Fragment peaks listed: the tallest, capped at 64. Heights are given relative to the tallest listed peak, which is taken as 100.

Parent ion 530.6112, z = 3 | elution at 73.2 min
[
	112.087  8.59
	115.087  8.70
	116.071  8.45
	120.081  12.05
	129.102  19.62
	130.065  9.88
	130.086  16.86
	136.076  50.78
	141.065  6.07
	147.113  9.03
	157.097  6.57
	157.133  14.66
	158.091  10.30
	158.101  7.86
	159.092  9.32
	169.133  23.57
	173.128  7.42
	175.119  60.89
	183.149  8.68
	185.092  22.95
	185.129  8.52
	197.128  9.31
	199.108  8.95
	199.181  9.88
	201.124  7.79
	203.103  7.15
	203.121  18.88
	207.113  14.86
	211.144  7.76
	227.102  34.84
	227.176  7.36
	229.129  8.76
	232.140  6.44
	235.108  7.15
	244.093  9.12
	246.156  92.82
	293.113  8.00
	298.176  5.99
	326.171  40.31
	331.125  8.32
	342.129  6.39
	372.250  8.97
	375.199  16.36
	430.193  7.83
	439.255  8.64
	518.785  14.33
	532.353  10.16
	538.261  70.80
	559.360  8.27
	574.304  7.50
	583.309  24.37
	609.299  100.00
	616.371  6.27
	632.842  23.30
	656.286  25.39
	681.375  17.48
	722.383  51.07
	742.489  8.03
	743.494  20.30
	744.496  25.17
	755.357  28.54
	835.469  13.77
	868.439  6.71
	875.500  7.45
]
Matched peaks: 175.119 [y1] | 246.156 [y2] | 375.199 [y3] | 538.261 [y4] | 609.299 [y5] | 722.383 [y6] | 835.469 [y7] | 430.193 [b4] | 656.286 [b6] | 755.357 [b7] | 868.439 [b8] | 158.091 [y1-NH3] | 229.129 [y2-NH3] | 157.133 [internal-LA-CO] | 185.129 [internal-LA] | 199.108 [internal-PE-CO] | 199.181 [internal-LL-CO] | 207.113 [internal-AY-CO] | 227.102 [internal-PE] | 227.176 [internal-LL] | 235.108 [internal-AY] | 244.093 [internal-QD] | 293.113 [internal-YE] | 326.171 [internal-PEV] | 331.125 [internal-SQD] | 342.129 [internal-DPE] | 439.255 [internal-PEVL] | 112.087 [imm R-NH3] | 136.076 [imm Y]
Rank 1: VSQDPEVLLAYEAR (0.65); VSQDPEVILAYEAR (0.35)
Leucine and isoleucine cannot be told apart here.
Neutral mass: 1588.812 Da

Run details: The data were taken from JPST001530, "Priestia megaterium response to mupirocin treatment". Organism: Priestia megaterium NBRC 15308 = ATCC 14581. Experimental condition: strain: NBRC 15308 (ATCC 14581). Digested with trypsin. Note that the instrument was Q Exactive.